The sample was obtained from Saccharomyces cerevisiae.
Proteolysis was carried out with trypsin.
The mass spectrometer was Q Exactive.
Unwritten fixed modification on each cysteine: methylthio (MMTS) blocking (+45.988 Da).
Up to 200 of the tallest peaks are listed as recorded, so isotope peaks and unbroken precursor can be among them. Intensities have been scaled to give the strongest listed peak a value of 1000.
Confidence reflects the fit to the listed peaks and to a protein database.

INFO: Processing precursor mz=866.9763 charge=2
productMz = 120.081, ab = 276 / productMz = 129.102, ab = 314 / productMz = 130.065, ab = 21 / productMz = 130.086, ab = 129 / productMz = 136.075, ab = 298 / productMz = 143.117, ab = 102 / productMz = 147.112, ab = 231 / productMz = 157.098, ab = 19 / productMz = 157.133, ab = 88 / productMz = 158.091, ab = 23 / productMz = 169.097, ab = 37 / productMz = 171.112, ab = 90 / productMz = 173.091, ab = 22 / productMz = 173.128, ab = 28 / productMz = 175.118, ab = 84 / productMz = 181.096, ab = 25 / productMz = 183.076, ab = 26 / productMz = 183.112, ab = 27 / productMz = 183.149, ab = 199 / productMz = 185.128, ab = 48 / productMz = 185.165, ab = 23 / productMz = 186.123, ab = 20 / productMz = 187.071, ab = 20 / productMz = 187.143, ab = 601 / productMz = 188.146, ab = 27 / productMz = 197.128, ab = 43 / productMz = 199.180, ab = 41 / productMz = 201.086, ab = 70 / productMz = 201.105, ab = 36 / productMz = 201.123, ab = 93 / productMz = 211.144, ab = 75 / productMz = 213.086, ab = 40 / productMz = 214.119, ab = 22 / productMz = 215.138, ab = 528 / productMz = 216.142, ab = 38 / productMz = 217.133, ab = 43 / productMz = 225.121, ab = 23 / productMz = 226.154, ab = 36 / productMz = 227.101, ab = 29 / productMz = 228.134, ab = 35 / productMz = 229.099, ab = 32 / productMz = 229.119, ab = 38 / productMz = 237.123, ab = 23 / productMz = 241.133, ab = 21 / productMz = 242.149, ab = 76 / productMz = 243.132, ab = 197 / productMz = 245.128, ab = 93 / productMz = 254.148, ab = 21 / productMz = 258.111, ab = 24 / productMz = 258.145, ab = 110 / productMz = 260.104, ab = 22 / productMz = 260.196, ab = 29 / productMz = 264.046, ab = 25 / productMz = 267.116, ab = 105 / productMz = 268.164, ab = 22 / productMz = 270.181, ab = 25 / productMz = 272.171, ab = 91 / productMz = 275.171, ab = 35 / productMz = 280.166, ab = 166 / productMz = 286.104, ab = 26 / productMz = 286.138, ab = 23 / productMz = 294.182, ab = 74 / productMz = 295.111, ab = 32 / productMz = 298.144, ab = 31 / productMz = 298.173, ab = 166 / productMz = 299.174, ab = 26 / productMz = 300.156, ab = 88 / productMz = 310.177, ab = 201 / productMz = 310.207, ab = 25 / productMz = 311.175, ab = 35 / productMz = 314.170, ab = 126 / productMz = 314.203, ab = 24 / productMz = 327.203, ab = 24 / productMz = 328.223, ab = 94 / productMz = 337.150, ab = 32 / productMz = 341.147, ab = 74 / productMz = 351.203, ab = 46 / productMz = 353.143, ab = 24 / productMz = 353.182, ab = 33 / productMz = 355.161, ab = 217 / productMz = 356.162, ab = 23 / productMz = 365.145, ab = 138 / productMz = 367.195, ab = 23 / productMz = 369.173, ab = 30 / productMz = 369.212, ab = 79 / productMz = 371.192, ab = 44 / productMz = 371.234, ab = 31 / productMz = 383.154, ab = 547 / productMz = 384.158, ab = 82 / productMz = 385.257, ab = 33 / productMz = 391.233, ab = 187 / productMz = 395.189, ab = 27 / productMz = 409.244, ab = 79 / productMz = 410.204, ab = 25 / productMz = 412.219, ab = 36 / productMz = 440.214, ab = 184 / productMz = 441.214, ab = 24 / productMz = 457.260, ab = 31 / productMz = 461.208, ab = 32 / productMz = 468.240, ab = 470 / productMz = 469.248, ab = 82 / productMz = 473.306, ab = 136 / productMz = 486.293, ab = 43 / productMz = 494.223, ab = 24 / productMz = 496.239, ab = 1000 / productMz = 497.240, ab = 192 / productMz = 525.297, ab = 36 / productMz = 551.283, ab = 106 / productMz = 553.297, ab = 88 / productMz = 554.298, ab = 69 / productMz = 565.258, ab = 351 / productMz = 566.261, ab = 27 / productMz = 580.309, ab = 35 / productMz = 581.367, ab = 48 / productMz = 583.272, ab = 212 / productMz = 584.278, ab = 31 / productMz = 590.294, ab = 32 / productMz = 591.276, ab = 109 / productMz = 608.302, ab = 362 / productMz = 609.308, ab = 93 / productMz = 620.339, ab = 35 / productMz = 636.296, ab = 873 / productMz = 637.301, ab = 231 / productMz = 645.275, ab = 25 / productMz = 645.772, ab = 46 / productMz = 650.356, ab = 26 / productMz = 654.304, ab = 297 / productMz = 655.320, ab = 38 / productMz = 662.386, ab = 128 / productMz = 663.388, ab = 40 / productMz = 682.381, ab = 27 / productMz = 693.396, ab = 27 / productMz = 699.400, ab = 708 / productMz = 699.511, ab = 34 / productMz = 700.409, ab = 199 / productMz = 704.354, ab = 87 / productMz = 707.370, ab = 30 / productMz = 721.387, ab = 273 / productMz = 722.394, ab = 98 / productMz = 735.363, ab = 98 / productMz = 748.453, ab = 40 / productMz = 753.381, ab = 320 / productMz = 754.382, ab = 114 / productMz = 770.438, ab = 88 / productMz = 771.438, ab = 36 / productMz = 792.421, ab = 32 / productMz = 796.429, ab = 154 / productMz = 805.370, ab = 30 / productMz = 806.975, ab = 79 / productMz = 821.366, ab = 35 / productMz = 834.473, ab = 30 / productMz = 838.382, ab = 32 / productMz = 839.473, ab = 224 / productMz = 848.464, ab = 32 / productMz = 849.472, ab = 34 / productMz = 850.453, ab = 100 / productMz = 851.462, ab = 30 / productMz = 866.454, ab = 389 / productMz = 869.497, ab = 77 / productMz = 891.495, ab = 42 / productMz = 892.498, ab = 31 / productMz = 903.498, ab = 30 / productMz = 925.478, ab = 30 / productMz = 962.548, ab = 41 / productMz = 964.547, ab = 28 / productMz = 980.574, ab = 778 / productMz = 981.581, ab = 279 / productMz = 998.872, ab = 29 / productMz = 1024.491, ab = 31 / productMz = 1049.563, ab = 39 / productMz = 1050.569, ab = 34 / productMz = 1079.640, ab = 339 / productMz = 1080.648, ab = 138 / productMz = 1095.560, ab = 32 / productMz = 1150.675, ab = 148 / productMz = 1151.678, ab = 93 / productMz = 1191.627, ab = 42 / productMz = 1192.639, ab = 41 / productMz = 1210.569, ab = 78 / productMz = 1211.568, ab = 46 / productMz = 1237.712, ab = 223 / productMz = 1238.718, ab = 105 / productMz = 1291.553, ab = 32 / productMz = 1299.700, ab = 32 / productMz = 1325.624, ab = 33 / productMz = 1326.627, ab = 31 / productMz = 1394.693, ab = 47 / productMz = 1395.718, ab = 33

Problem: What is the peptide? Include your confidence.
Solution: (pyro)-QSSPLSAVIPAPENVLK - almost certain

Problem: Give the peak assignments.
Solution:
129.102,y1-H2O
130.086,y1-NH3
143.117,internal AV-CO
147.112,y1
169.097,internal PA
171.112,internal AV
173.128,internal LS-CO
183.112,internal LS-H2O
183.149,internal PL-CO
186.123,internal NV-CO
201.123,internal LS
211.144,internal PL
214.119,internal NV
227.101,internal PE
258.111,a3
258.145,internal SAV
260.196,y2
280.166,internal SPL-H2O
286.104,b3
298.173,internal SPL
299.174,internal SPL 13C
327.203,internal NVL
341.147,internal PEN
355.161,a4
356.162,a4 13C
365.145,b4-H2O
369.212,internal PLSA
383.154,b4
384.158,b4 13C
395.189,internal PAPE
440.214,internal PENV
441.214,internal PENV 13C
468.240,a5
473.306,y4
496.239,b5
497.240,b5 13C
553.297,internal PENVL
565.258,b6-H2O
566.261,b6-H2O 13C
581.367,internal PLSAVI
583.272,b6
584.278,b6 13C
608.302,internal PAPENV
609.308,internal PAPENV 13C
636.296,b7-H2O
637.301,b7-H2O 13C
654.304,b7
682.381,y6-NH3
699.400,y6
700.409,y6 13C
735.363,b8-H2O
753.381,b8
754.382,b8 13C
770.438,y7
771.438,y7 13C
849.472,y8-H2O
980.574,y9
981.581,y9 13C
1079.640,y10
1080.648,y10 13C
1150.675,y11
1151.678,y11 13C
1237.712,y12
1238.718,y12 13C

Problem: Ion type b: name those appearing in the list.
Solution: b3, b4, b5, b6, b7 and b8.

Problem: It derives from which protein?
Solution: Transcriptional regulator MET31 (MET31, Q03081), residues 44 to 60.